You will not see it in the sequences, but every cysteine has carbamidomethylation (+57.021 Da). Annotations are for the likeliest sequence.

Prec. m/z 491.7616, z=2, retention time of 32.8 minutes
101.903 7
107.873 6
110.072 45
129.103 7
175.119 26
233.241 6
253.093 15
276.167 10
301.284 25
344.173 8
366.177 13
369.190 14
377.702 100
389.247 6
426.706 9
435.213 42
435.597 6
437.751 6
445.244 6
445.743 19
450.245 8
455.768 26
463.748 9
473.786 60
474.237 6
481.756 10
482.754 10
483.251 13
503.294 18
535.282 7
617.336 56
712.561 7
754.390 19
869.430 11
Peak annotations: 175.119 = y1, 276.167 = y2, 389.247 = y3, 503.294 = y4, 617.336 = y5, 754.390 = y6, 377.702 = y6++, 869.430 = y7, 435.213 = y7++, 366.177 = b3, 369.190 = y6-NH3++, 426.706 = y7-NH3++, 482.754 = parent-H2O++, 483.251 = parent-NH3++, 253.093 = internal-DH, 110.072 = imm H
Shortlist:
#1 LDHNNLTR [firm, 99%]
Calculated mass: 981.4992 Da | Error: +9.6 ppm | Bond coverage: 7 of 7 | Peptide ends: one end was not made by the enzyme | Residues whose order the peaks leave open: none

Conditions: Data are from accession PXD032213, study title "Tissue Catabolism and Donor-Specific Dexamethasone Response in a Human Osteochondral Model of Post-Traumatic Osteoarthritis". Origin (species): Homo sapiens. Experimental condition: material: articular cartilage; clinical group: normal (Collins grade 0-1); treatment: no treatment; time: 21 days culture; medium: low-glucose phenol red-free DMEM. The proteins were cleaved with trypsin. Data were collected with HCD fragmentation on Q Exactive HF-X.